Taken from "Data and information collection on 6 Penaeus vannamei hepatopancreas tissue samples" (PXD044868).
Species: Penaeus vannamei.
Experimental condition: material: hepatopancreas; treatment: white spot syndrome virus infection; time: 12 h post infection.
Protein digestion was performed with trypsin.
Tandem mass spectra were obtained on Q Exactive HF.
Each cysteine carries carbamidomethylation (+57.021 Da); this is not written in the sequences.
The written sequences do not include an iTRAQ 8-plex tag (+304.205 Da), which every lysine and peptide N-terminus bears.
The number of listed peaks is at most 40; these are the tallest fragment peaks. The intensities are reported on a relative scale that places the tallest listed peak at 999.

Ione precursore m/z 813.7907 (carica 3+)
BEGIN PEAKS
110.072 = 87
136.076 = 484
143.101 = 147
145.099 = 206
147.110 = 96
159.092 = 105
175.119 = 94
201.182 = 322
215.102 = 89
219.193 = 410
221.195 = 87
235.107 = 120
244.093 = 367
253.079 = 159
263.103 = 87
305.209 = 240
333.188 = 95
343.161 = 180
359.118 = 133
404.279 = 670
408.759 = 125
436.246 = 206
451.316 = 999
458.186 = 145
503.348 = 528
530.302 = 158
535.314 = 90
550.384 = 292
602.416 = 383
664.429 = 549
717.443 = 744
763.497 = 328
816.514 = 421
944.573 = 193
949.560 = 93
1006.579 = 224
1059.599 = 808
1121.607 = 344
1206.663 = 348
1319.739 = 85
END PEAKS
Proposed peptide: VVVDVQDFINGGEVNVK, very strong
PTMs: only the fixed ones; Molecular formula: C95[13C]14H179N27[15N]2O33; Calculated monoisotopic mass: 2438.3630 Da; Precursor mass error: -5.2 ppm; Intensity explained: 68%; Bond coverage: 15 of 16; Precursor neutral mass: 2438.350 Da
Explained peaks:
215.102,int VD
235.107,int DF-CO
244.093,int QD
263.103,int DF
343.161,int DVQ
404.279,b1
451.316,y1
458.186,int DVQD
503.348,b2
550.384,y2
602.416,b3
664.429,y3
717.443,b4
763.497,y4
816.514,b5
944.573,b6
949.560,y6
1006.579,y7
1059.599,b7
1206.663,b8
1319.739,b9